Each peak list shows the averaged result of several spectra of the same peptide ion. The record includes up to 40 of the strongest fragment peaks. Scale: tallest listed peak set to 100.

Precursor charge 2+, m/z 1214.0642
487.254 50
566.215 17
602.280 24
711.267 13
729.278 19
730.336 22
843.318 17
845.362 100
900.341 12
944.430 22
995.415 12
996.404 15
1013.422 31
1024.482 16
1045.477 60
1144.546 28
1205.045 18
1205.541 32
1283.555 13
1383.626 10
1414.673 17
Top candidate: ESYWYNGIGNVVTVDQDPNTR
Estimated probability: 0.99
Not ruled out: -
Mods: none | Chemical formula: C106H155N29O37 | Theoretical neutral mass: 2426.1139 Da | Bonds covered: 13 of 20 | Residues the ladder does not order: E1-Y3, G9-V11, P18-R21
Matched peaks: {"487.254": "y4", "566.215": "b4", "602.280": "y5", "711.267": "b5-H2O", "729.278": "b5", "730.336": "y6", "843.318": "b6", "845.362": "y7", "900.341": "b7", "944.430": "y8", "995.415": "b8-H2O", "996.404": "b8-NH3", "1013.422": "b8", "1024.482": "y18^2+", "1045.477": "y9", "1144.546": "y10", "1205.045": "precursor-H2O^2+", "1205.541": "precursor-NH3^2+", "1283.555": "b11", "1414.673": "y13"}

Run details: The analysed material came from Zea mays. The peptide ions were fragmented by CID.